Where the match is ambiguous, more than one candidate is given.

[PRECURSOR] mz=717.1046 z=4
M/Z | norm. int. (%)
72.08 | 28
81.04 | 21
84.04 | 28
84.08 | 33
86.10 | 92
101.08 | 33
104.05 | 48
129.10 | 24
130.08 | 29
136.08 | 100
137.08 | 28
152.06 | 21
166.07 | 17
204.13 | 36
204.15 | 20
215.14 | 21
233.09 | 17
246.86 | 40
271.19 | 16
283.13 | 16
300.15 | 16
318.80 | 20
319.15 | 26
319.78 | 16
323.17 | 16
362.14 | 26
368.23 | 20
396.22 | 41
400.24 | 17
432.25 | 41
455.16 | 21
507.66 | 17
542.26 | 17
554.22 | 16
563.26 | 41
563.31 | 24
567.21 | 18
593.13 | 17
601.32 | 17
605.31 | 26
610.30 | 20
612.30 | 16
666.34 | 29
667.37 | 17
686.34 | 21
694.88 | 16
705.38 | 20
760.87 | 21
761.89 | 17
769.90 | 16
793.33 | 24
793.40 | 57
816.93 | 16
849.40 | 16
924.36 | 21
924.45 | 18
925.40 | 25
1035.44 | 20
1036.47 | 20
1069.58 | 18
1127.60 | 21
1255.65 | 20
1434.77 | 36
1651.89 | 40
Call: EPTKDISKDIQPGAGLYQMETMLDGK [very likely]
Modified residues: none
Chemical formula: C123H201N31O43S2
Intensity explained: 45%
Bonds covered: 9 of 25
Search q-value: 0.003
Source protein: ATP:cob(I)alamin adenosyltransferase (Lreu_1736, A5VMA1)
Residues: 86-111
Organism: Limosilactobacillus reuteri
Observed mass: 2864.389 Da
Residues whose order the peaks leave open: E1-I10, P12-G13, A14-Y17, E20-T21, L23-D24, G25-K26
Labelled peaks:
Imm-E-H2O	84.04
Imm-K-NH3	84.08
Imm-L/I	86.10
Imm-Q	101.08
Imm-M	104.05
Imm-Y	136.08
Imm-Y iso1	137.08
y2	204.13
a3	300.15
int. MET	362.14
y4	432.25
y5	563.31
b17³⁺	605.31
b6-H2O	666.34
b13²⁺	705.38
b15-NH3²⁺	760.87
y7	793.40
b16-H2O²⁺	816.93
y8	924.45
y9-NH3	1035.44
b10	1127.60
b11	1255.65

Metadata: The study characterizes membrane vesicles shed by Lactobacillus species and compares the protein content of purified vesicles with that of the producing cell pellets. Vesicles and pellets were harvested at 60 h from anaerobic MRS cultures in biological triplicate and analysed by shotgun proteomics. Experimental condition: organism: Lactobacillus reuteri; strain: ATCC 23272; material: cell pellet; time: 60 h growth; medium: MRS broth, anaerobic. Cleavage enzyme: trypsin. The mass spectrometer was TripleTOF 5600.